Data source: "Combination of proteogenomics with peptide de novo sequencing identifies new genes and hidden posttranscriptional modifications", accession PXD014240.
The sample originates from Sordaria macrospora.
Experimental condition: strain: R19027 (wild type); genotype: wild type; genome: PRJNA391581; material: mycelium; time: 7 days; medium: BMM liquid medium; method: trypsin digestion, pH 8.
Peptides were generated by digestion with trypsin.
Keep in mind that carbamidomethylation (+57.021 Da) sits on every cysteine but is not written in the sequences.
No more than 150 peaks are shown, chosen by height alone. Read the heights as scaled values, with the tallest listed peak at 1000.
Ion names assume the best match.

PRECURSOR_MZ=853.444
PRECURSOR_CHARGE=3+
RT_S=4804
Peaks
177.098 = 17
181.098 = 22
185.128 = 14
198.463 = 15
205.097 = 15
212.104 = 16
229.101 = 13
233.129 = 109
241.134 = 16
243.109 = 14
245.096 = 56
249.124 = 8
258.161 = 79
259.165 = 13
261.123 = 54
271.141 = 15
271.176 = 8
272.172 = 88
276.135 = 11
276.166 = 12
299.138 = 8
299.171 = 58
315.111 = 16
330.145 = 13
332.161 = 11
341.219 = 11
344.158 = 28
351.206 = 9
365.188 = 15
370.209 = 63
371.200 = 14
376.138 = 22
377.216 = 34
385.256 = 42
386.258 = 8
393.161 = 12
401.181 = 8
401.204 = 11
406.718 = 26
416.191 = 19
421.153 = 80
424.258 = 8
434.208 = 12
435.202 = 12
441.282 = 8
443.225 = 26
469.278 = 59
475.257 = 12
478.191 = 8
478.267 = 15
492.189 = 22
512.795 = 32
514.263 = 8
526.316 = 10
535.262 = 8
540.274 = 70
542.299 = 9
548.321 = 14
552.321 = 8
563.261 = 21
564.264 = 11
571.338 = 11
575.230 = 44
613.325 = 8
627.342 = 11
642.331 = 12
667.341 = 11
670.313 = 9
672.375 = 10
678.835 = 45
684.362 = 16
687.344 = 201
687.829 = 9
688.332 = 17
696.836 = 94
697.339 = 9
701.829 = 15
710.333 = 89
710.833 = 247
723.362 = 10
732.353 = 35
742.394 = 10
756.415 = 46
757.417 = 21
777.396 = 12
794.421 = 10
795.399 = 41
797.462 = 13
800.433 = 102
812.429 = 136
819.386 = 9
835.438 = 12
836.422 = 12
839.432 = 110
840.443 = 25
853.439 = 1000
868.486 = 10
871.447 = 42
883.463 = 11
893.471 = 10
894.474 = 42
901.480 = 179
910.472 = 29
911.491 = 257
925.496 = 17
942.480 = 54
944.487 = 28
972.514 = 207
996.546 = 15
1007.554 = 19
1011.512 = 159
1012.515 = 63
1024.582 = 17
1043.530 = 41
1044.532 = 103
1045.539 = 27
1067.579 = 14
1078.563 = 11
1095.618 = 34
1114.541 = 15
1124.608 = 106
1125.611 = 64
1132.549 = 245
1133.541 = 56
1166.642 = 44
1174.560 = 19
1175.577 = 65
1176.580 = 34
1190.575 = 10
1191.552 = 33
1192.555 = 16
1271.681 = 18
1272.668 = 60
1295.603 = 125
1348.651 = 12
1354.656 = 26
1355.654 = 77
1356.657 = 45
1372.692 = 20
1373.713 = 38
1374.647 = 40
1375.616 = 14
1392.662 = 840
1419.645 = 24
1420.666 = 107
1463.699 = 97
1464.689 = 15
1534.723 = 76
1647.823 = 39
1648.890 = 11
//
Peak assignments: y2 +TR = 276.166 | y3 +T = 377.216 | y4 +Y = 540.274 | y5 +F = 687.344 | y6 +I = 800.433 | y7 +T = 901.480 | y8 +A = 972.514 | y9 +C = 1132.549 | y10 +Y = 1295.603 | y11 +P = 1392.662 | y11^2+ = 696.836 | y12 +A = 1463.699 | y12^2+ = 732.353 | y13 +A = 1534.723 | y14 +L = 1647.823 | b3 +VAQ = 299.171 | b4 +A = 370.209 | b5 +V = 469.278 | b7 +TN = 684.362 | b8 +Q = 812.429 | b9 +V = 911.491 | b10 +L = 1024.582 | b11 +A = 1095.618 | b12 +A = 1166.642 | y2-H2O = 258.161 | y5-NH3 = 670.313 | y7-H2O = 883.463 | y9-H2O = 1114.541 | y11-H2O = 1374.647 | y11-NH3 = 1375.616 | y11-H2O^2+ = 687.829 | y11-NH3^2+ = 688.332 | b6-H2O = 552.321 | b7-NH3 = 667.341 | b8-H2O = 794.421 | b8-NH3 = 795.399 | b9-H2O = 893.471 | b9-NH3 = 894.474 | b10-NH3 = 1007.554 | a3 = 271.176 | a5 = 441.282 | precursor^3+ = 853.439 | int LA = 185.128 | int PY-CO = 233.129 | int NQ = 243.109 | int PY = 261.123 | int AQA = 271.141 | int APY = 332.161 | int QVL = 341.219 | int TNQ = 344.158 | int PYC = 421.153 | int VTNQ = 443.225 | int APYC = 492.189 | y2-H2O M+1 = 259.165 | y11^2+ M+1 = 697.339
Best candidate: VAQAVTNQVLAAPYCATIFYTTR 99%
Modifications: only the fixed ones; Theoretical neutral mass: 2557.2999 Da; Explained intensity: 62%; Bonds covered: 18 of 22; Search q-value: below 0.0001; Protein: Aminotransferase (SMACR_01849, A0A8S9A0N3); Residues: 71-93
Probable co-eluting peptide: WVPM(ox)MTADNAWLPR/2 at m/z 852.40, with y2 = 272.172 | y3 = 385.256 | y4 = 571.338 | y6 = 756.415 | y7 = 871.447 | y8 = 942.480 | y9 = 1043.530 | y10 = 1174.560